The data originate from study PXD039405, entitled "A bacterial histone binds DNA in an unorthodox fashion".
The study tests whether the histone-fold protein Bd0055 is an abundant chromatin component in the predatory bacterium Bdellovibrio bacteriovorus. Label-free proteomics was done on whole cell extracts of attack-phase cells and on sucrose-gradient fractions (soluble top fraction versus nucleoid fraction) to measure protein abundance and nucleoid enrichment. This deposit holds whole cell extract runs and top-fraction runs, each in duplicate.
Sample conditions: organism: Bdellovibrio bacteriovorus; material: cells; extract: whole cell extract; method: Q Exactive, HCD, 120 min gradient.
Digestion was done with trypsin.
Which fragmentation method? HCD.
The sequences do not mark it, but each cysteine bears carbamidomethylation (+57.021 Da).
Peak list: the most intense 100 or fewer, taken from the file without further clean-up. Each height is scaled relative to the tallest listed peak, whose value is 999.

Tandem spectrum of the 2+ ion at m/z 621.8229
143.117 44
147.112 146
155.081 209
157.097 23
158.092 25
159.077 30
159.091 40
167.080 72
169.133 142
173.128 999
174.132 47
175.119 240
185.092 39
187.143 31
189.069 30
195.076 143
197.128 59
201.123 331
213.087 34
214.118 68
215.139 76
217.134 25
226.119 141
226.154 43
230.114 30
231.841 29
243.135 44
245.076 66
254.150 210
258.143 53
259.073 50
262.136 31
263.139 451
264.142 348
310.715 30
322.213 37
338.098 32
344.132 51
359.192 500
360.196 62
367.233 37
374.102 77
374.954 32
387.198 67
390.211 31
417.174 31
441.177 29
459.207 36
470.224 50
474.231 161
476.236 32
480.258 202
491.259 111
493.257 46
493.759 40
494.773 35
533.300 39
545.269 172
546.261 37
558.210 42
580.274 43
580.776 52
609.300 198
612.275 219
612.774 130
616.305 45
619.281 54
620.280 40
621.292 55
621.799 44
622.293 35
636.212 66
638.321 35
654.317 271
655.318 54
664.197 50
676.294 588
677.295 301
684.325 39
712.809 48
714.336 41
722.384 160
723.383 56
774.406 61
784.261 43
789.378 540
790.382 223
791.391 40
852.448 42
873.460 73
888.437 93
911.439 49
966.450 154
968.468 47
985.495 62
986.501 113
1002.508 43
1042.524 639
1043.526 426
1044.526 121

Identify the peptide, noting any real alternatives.
TVGPVLGMEPDK
Match probability: 99%
Alternative assignments: none

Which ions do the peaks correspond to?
{"147.112": "y1+", "155.081": "int GP", "157.097": "int VG", "169.133": "int PV-CO", "173.128": "a2+", "174.132": "a2+ 13C", "185.092": "int PD-CO", "189.069": "int GM", "197.128": "int PV", "201.123": "b2+", "213.087": "int PD", "254.150": "int VGP", "258.143": "b3+", "262.136": "y2+", "359.192": "y3+", "360.196": "y3+ 13C", "367.233": "int GPVL", "470.224": "y4-H2O+", "493.257": "y9++", "493.759": "y9++ 13C", "619.281": "y5+", "620.280": "y5+ 13C", "676.294": "y6+", "677.295": "y6+ 13C", "789.378": "y7+", "790.382": "y7+ 13C", "791.391": "y7+ 13C2", "888.437": "y8+", "968.468": "y9-NH3+", "985.495": "y9+", "1042.524": "y10+", "1043.526": "y10+ 13C", "1044.526": "y10+ 13C2"}

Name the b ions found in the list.
b2 and b3.

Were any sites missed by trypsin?
Missed cleavages: none.